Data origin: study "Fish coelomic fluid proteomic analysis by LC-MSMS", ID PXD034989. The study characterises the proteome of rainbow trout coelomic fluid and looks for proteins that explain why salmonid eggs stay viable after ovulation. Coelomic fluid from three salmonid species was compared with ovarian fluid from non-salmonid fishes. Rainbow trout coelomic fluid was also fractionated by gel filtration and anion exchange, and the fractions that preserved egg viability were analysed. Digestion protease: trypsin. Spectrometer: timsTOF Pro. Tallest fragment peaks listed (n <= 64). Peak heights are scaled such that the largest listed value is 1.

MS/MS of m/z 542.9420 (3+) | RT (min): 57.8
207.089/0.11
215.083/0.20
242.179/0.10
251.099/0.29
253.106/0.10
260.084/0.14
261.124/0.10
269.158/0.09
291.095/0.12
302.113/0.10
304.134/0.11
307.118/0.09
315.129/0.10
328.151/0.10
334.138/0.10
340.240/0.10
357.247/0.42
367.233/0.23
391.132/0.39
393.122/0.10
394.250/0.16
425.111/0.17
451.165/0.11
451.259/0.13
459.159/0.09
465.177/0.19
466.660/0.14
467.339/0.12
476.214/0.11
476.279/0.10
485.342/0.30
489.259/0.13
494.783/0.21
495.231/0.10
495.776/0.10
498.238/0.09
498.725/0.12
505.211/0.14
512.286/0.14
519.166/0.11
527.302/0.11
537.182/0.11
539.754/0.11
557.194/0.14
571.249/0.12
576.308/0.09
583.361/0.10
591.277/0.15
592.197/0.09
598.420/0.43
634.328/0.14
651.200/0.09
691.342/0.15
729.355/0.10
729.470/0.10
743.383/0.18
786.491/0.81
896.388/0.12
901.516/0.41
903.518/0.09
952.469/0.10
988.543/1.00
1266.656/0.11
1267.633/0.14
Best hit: AAAFDYSDGMIKPLK
P(correct): 0.99
Calculated mass: 1625.8123 Da
Mass error: -5.0 ppm
Explained intensity: 39%
Bond coverage: 9 of 14
Order not shown by the fragments: A1-F4, P13-K15
What each peak is: 988.54 (y9) | 786.49 (y7) | 598.42 (y5) | 357.25 (y3) | 901.52 (y8) | 485.34 (y4) | 494.78 (y9(2+)) | 451.26 (y8(2+)) | 1266.66 (y11) | 476.21 (b5) | 334.14 (int. AFD) | 729.47 (y6) | 576.31 (y10(2+))